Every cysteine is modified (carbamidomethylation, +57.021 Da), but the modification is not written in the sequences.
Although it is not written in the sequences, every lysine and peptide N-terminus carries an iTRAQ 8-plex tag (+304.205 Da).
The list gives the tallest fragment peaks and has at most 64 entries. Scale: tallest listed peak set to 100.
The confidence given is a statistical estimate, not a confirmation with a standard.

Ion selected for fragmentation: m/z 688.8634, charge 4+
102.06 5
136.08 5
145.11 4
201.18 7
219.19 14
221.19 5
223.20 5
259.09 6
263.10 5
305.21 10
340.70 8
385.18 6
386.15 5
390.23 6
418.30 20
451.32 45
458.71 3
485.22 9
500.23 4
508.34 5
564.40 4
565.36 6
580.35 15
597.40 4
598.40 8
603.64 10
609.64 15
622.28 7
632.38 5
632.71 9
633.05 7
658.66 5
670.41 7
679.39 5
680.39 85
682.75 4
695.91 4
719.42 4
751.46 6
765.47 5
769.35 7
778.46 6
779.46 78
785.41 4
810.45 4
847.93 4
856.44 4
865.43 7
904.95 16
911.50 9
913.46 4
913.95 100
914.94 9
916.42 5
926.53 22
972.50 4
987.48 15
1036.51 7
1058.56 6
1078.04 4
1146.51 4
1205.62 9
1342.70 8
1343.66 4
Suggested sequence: LFDVFPCQVHFFTETEK
Probability correct: 0.99
Mods: only the fixed ones
Elemental formula: C115[13C]14H190N28[15N]2O34S
Theoretical neutral mass: 2751.4192 Da
Intensity explained: 74%
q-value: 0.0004
Precursor neutral mass: 2751.424 Da
Peaks accounted for: y12^2 (913.95); b3 (680.39); b4 (779.46); y1 (451.32); b5 (926.53); b1 (418.30); y12-18^2 (904.95); y12^3 (609.64); y13^2 (987.48); y2 (580.35); cleaved tag (305.21); y7 (1205.62); y5 (911.50); int. PCQV (485.22); y8 (1342.70); int. PCQVH (622.28); int. PCQVHF (769.35); y11^2 (865.43); b14^2 (1036.51); y6 (1058.56); b2 (565.36); a4 (751.46); int. FD (263.10); immonium E (102.06); int. PCQ (386.15); y13^3 (658.66); y10^2 (785.41); b11^2 (847.93); y4 (810.45); b15-18^2 (1078.04)

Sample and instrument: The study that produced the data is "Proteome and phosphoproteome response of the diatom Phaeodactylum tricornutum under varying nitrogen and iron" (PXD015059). The biological source of the sample is Phaeodactylum tricornutum. Sample details: material: cells. Peptides were generated by digestion with trypsin. MS instrument: LTQ Orbitrap Velos.